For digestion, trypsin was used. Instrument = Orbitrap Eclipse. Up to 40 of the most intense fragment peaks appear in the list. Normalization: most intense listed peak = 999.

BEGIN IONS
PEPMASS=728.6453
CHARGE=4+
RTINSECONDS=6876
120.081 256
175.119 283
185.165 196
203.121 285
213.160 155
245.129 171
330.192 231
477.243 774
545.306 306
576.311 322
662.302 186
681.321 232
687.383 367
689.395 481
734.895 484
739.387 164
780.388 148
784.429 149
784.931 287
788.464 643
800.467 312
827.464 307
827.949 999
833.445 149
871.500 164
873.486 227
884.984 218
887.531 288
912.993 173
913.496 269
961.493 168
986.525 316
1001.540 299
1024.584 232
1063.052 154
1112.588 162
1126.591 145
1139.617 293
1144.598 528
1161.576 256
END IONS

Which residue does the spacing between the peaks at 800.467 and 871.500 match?
The interval measures 71.033 and matches alanine (A), residue mass 71.037.

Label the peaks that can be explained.
175.119  y(1)+ +R
477.243  y(5)+
576.311  y(6)+ +V
689.395  y(7)+ +L
788.464  y(8)+ +V
887.531  y(9)+ +V
1024.584  y(10)+ +H
1139.617  y(11)+ +D
734.895  y(14)++ +SEI
784.429  y(15)++ +V
827.949  y(16)++ +S
912.993  y(18)++ +GI
687.383  b(6)+
800.467  b(7)+ +I
871.500  b(8)+ +A
986.525  b(9)+ +D
1144.598  b(11)+ +TG
1126.591  b(11)-H2O+
185.165  int. VI-CO
213.160  int. VI
245.129  int. PF
120.081  F immonium
913.496  y(18)++ iso1

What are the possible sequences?
KPFQSVIADTGISVSEIDHVVLVGGSTR
Estimated probability: 0.99

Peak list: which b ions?
b6, b7, b8, b9 and b11.

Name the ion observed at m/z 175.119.
The identity of the m/z 175.119 peak is y(1)+: the last residue (R), charge 1+.

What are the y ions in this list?
y1, y5, y6, y7, y8, y9, y10, y11, y14, y15, y16 and y18.

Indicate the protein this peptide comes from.
Chaperone protein DnaK (dnaK, P9WMJ9), residues 291 to 318.